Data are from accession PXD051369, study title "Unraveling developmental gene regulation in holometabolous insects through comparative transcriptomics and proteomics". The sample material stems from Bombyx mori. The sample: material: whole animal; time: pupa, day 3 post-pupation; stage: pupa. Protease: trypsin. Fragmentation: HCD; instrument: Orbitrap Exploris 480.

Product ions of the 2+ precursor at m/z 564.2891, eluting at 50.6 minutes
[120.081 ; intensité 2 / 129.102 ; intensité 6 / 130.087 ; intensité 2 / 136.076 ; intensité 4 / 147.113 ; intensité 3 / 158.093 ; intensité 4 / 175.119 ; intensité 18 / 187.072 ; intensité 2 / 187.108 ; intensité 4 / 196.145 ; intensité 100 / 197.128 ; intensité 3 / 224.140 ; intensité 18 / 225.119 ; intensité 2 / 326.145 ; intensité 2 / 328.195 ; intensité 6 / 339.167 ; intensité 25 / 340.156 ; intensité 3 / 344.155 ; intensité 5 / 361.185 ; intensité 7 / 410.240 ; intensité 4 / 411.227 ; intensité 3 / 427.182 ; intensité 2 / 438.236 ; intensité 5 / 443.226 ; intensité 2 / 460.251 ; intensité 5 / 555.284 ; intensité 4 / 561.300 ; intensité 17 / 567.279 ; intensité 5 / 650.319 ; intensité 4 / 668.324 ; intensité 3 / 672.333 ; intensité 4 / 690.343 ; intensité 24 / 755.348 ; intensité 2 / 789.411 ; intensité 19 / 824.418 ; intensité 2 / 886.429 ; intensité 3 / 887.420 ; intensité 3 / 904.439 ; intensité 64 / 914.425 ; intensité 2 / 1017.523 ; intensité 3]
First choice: no reliable match